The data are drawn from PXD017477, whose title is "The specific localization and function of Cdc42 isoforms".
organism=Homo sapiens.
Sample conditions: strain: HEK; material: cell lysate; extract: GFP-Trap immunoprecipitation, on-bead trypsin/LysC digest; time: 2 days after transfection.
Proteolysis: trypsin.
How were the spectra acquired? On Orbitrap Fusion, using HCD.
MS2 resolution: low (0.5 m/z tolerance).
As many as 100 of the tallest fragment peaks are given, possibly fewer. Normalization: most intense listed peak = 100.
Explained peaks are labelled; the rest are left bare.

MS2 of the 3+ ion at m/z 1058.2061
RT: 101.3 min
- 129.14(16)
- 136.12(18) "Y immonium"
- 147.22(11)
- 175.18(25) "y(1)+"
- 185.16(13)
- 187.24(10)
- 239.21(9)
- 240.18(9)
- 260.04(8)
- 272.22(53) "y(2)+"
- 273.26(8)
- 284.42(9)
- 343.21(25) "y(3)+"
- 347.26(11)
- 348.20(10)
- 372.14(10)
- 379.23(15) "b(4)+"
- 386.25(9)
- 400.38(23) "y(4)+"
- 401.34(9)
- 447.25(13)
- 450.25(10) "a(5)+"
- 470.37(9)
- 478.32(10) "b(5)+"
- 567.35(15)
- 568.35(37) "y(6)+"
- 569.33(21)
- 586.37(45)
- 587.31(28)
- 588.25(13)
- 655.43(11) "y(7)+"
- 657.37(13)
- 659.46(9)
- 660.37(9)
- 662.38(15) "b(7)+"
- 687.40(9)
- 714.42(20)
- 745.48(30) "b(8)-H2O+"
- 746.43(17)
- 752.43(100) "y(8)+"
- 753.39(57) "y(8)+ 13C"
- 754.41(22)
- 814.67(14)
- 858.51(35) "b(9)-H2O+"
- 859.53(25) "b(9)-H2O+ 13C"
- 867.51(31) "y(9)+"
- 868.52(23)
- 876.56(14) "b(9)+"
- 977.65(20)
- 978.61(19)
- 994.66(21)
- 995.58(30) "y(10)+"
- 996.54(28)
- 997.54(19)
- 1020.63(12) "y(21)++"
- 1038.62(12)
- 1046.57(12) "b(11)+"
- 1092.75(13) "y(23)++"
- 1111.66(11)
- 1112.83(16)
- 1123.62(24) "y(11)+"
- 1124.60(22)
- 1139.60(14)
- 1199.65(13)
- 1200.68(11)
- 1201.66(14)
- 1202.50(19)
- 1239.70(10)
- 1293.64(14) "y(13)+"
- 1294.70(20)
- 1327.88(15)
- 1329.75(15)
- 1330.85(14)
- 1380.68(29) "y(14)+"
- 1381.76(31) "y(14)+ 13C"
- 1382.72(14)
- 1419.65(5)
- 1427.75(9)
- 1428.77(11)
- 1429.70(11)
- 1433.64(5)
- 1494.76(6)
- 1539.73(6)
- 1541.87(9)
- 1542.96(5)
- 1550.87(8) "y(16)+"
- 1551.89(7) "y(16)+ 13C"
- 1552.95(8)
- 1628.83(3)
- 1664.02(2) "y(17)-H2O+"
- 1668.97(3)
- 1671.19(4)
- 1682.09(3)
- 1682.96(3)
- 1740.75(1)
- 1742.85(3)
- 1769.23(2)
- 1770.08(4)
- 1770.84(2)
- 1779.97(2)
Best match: SGAYVALTLLGSSPSSMGISGLQQDPSPAGAPR - very high, 99%
Modifications: none | Molecular formula: C136H222N38O47S | Matched intensity: 46% | Backbone bonds with an ion: 20 of 32 | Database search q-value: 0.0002 | Measured neutral mass: 3171.596 Da | Stretches of unproven order: S1-Y4, A6-L7, T8-L9, S13-M17, G18-I19, G21-L22, P28-A29